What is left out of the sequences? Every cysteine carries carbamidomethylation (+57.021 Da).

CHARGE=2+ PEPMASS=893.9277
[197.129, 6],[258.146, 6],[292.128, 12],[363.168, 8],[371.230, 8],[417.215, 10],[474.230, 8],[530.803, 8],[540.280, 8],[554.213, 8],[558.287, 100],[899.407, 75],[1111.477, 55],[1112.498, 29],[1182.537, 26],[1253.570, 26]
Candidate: LTVGYAAPDPEDPQEGK
P(correct): 0.90
Not ruled out: n/a
Elemental formula: C78H119N19O29; Precursor error: -0.7 ppm; Explained intensity: 86%; Bond coverage: 6 of 16; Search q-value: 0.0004
Fragment annotation:
[197.129, 6] <b2-H2O>,[258.146, 6] <internal TVG>,[292.128, 12] <internal GYA>,[363.168, 8] <internal GYAA>,[371.230, 8] <b4>,[417.215, 10] <none>,[474.230, 8] <none>,[530.803, 8] <none>,[540.280, 8] <y5-H2O>,[554.213, 8] <internal PDPED>,[558.287, 100] <y5>,[899.407, 75] <y8>,[1111.477, 55] <y10>,[1112.498, 29] <none>,[1182.537, 26] <y11>,[1253.570, 26] <y12>

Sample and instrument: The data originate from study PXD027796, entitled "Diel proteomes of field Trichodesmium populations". The proteins were cleaved with trypsin. Spectra were acquired on Q Exactive HF.